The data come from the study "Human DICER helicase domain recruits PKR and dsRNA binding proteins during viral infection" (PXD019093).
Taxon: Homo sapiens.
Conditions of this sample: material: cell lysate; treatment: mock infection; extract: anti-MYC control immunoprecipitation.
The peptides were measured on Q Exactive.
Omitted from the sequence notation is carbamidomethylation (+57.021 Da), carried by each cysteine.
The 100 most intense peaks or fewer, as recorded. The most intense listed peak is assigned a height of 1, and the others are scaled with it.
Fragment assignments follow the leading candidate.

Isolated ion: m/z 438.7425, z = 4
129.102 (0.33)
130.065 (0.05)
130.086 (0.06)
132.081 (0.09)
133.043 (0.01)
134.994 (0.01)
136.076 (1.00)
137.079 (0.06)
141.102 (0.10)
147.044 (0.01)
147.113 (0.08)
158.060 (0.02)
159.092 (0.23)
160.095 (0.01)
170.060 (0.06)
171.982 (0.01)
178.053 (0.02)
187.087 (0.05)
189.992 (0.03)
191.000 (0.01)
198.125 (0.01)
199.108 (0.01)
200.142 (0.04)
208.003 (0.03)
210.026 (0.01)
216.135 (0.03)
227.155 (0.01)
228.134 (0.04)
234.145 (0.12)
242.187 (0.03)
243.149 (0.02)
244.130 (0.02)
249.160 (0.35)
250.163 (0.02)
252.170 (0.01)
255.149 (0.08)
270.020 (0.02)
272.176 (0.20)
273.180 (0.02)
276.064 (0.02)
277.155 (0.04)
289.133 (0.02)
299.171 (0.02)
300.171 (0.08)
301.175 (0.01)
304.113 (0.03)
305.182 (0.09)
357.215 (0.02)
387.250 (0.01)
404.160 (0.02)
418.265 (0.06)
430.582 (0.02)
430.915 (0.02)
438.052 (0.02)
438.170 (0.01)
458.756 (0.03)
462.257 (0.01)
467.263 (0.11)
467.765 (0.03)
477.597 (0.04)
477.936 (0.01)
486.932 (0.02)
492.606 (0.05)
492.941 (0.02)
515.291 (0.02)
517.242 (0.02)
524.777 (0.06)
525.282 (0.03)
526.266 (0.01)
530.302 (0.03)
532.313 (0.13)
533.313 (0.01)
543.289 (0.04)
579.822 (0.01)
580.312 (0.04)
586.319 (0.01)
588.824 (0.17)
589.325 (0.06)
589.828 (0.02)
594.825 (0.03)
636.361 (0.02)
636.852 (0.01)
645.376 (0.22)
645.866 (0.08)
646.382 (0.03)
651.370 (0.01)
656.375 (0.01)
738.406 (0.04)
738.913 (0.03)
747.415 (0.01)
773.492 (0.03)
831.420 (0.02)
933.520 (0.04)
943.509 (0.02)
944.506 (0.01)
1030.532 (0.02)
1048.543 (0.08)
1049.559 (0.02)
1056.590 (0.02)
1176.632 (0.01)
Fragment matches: y1 = 147.113, y2 = 234.145, y3 = 305.182, y4 = 418.265, y5 = 532.313, y7 = 773.492, y7 2+ = 387.250, y8 = 933.520, y8 2+ = 467.263, y9 = 1048.543, y9 2+ = 524.777, y10 = 1176.632, y10 2+ = 588.824, y11 3+ = 430.582, y12 2+ = 738.406, y12 3+ = 492.606, y13 3+ = 530.302, b2 = 277.155, y1-H2O = 129.102, y1-NH3 = 130.086, y2-H2O = 216.135, y9-H2O = 1030.532, y10-H2O 2+ = 579.822, y10-NH3 2+ = 580.312, y11-H2O 2+ = 636.361, y11-NH3 2+ = 636.852, a2 = 249.160, int IN-CO = 200.142, int IN = 228.134, int LK = 242.187, int KD = 244.130, int LW-CO = 272.176, int DC = 276.064, int CK = 289.133, int NLA = 299.171, int LW = 300.171, int LKD = 357.215, int KDC = 404.160, int LKDC = 517.242, int WLKD = 543.289, imm(C(cam)) = 133.043, imm(Y) = 136.076, imm(W) = 159.092, imm(Y) M+1 = 137.079, imm(W) M+1 = 160.095, a2 M+1 = 250.163, int LW-CO M+1 = 273.180, int LW M+1 = 301.175, y11 3+ M+1 = 430.915, y8 2+ M+1 = 467.765, y12 3+ M+1 = 492.941, y9 2+ M+1 = 525.282, y5 M+1 = 533.313, y10 2+ M+1 = 589.325, y10 2+ M+2 = 589.828, y12 2+ M+1 = 738.913, y9 M+1 = 1049.559
Rank 1: YLWLKDCKINLASK
Confidence: near certain
PTMs: only the fixed ones | Chemical formula: C81H130N20O21S | Bonds covered: 12 of 13 | Protein: Lamina-associated polypeptide 2, isoform alpha (TMPO, P42166) | Precursor neutral mass: 1750.941 Da